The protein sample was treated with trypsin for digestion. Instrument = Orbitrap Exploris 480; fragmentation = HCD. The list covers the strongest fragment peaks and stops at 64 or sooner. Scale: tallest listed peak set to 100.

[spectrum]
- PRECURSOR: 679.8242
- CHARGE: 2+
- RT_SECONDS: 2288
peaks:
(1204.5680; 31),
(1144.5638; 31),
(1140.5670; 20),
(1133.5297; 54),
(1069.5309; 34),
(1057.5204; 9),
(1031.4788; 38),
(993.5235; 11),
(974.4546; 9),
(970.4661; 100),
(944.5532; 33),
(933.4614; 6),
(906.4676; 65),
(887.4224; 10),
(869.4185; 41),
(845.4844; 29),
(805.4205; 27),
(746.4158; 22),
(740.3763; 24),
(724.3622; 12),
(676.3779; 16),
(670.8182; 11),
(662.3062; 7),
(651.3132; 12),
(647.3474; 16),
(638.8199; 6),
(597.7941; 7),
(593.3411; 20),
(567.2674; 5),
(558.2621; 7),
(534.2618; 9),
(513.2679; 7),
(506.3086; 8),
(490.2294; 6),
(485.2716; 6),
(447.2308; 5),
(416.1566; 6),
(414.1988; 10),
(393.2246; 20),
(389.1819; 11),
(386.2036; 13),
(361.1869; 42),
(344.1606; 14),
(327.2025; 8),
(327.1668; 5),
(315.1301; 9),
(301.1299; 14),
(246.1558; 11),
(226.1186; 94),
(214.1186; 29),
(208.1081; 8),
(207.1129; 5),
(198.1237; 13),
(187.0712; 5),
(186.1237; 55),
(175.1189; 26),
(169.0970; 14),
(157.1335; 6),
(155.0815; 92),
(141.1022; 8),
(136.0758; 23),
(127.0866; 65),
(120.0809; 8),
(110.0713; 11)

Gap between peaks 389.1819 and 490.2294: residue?
Gap: 101.0475 | Match: threonine (T) | Residue mass: 101.0477

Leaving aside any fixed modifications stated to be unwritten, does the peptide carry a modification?
Yes, record oxidation on M7.

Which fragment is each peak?
y1 175.1189 | y2 246.1558 | y3 393.2246 | y4 506.3086 | y5 593.3411 | y6 740.3763 | y7 869.4185 | y8 970.4661 | y9 1133.5297 | y9^2 567.2674 | y10 1204.5680 | y11^2 651.3132 | b2 155.0815 | b3 226.1186 | b4 389.1819 | b5 490.2294 | y6-CH4SO 676.3779 | y7-CH4SO 805.4205 | y8-CH4SO 906.4676 | y9-CH4SO 1069.5309 | y9-H2O^2 558.2621 | y10-CH4SO 1140.5670 | b3-H2O 208.1081 | a2 127.0866 | a3 198.1237 | a4 361.1869 | parent-H2O^2 670.8182 | internal PA-CO 141.1022 | internal PA 169.0970 | immonium F 120.0809 | immonium Y 136.0758

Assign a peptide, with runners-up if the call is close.
GPAYTEM[Oxidation]SLFAR
Match confidence: almost certain
Probable co-eluting peptide: NVLGSYGYSEIR, 2+, precursor 679.34. Ions: b2 214.1186 | b3 327.2025 | y6 724.3622 | y7 887.4224 | y8 974.4546 | y9 1031.4788 | y10 1144.5638